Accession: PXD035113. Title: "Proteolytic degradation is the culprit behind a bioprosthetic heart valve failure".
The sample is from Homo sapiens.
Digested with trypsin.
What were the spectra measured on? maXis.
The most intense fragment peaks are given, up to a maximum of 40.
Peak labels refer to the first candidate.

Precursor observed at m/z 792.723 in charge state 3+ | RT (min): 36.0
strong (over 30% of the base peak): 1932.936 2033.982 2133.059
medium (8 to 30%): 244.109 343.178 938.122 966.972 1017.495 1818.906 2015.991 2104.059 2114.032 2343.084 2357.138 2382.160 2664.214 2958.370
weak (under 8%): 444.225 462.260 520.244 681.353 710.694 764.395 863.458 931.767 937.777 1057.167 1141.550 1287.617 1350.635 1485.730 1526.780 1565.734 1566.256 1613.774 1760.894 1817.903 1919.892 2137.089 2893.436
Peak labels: 244.109 (b2+), 343.178 (b3+), 444.225 (b4+), 863.458 (y7+), 966.972 (y16++), 1017.495 (y17++), 1141.550 (y9+), 1350.635 (b12+), 1526.780 (y12+), 1760.894 (y14+), 1817.903 (y15+), 1932.936 (y16+), 2015.991 (y17-H2O+), 2033.982 (y17+), 2133.059 (y18+)
Best hit: GWVTDGFSSLK(+57.02)DYWSTVKDK, probability 35%
Neutral mass: 2375.147 Da